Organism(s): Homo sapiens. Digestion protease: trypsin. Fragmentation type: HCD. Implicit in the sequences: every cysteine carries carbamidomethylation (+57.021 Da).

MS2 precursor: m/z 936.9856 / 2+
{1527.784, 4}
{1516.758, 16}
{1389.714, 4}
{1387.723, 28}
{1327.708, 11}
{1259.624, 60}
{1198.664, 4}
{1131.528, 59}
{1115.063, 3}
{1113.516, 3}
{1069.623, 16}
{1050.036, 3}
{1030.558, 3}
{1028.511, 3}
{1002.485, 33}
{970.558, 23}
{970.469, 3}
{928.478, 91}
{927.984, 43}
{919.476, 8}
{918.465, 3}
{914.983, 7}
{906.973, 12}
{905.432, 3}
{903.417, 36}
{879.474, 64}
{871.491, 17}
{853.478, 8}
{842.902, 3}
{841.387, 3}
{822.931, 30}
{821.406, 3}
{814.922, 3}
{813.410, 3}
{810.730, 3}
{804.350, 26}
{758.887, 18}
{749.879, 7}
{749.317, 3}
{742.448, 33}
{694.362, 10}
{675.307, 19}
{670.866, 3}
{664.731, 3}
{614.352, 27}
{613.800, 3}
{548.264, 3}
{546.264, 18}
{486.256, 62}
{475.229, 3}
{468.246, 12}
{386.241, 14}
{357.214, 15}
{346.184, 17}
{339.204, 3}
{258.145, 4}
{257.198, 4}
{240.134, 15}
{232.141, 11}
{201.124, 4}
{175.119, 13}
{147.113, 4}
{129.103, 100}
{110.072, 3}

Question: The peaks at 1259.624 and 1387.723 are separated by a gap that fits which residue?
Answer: The observed gap, 128.099, agrees with the residue mass of lysine (K), 128.095.

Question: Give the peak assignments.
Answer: {"y1+": 175.119, "a2+": 201.124, "y2+": 232.141, "internal KE-H2O": 240.134, "internal KK": 257.198, "internal KE": 258.145, "b3-H2O+": 339.204, "y3+": 346.184, "b3+": 357.214, "internal KEK": 386.241, "b4-H2O+": 468.246, "y4+": 475.229, "b4+": 486.256, "y5+": 546.264, "b5+": 614.352, "y6+": 675.307, "y12++": 694.362, "b6+": 742.448, "y13-H2O++": 749.879, "y13++": 758.887, "y7+": 804.350, "y14++": 822.931, "b7-H2O+": 853.478, "b7+": 871.491, "y15++": 879.474, "y8+": 903.417, "precursor-H2O++": 927.984, "precursor-NH3++": 928.478, "b8+": 970.558, "y9+": 1002.485, "b9+": 1069.623, "y10-H2O+": 1113.516, "y10+": 1131.528, "b10+": 1198.664, "y11+": 1259.624, "b11+": 1327.708, "y12+": 1387.723, "y13+": 1516.758, "b13+": 1527.784}

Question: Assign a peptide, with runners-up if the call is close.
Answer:
* DLKEKKEVVEEAENGR: 99%

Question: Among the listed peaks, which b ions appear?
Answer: b3, b4, b5, b6, b7, b8, b9, b10, b11 and b13.

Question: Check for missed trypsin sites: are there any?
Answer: 3 in total, after K3, K5 and K6.

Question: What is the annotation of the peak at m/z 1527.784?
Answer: The peak at m/z 1527.784 is assigned to b13+, which represents the first 13 residues (DLKEKKEVVEEAE), charge 1+.